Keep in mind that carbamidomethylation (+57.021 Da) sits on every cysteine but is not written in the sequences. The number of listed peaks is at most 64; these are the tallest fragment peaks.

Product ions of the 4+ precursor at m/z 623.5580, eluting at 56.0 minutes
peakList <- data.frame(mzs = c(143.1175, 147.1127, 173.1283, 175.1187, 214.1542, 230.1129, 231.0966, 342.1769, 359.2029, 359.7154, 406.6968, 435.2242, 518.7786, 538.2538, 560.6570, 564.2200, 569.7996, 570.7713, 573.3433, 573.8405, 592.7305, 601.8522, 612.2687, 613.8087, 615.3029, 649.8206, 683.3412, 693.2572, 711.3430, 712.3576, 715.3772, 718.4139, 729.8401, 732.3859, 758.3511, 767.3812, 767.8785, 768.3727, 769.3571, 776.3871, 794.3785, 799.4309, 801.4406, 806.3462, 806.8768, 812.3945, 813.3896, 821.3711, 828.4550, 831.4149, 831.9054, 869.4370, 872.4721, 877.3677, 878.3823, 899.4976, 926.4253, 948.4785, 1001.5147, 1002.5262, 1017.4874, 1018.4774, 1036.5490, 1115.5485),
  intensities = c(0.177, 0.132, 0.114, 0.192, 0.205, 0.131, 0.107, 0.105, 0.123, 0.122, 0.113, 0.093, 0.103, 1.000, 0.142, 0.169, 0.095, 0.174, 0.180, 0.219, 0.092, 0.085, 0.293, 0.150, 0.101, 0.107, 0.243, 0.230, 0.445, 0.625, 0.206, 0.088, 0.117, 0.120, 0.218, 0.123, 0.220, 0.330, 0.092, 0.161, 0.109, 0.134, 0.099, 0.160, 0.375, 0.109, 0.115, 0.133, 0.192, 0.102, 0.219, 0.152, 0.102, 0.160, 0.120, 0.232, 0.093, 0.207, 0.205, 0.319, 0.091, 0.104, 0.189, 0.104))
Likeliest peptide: DREPGGVTQQGCGIHAIELNPSR, probability 99%
Modifications: only the fixed ones
Molecular formula: C102H167N35O36S
Monoisotopic mass: 2490.2034 Da
Explained intensity: 36%
Backbone bonds with an ion: 12 of 22
Protein match: DDB1- and CUL4-associated factor 12 (DCAF12, Q5T6F0)
Protein positions: 130-152
Taxon: Homo sapiens
Neutral mass: 2490.203 Da
Assigned peaks: y1+ at 175.12; y3+ at 359.20; y6+ at 715.38; y7+ at 828.46; y8+ at 899.50; y9+ at 1036.55; y9++ at 518.78; y13++ at 712.36; y14++ at 776.39; b6+ at 612.27; b7+ at 711.34; b8+ at 812.39; b8++ at 406.70; b21++ at 1115.55; y3-NH3+ at 342.18; y14-H2O++ at 767.38; y14-NH3++ at 767.88; y15-H2O++ at 831.41; y15-NH3++ at 831.91; b8-H2O+ at 794.38; a7+ at 683.34

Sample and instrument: Sample origin: Homo sapiens. Experimental condition: strain: NB4; material: cells; medium: RPMI-1640; method: label-free nanoLC-MS/MS, Q Exactive, Top10 HCD. Enzyme: trypsin. Ions fragmented via HCD.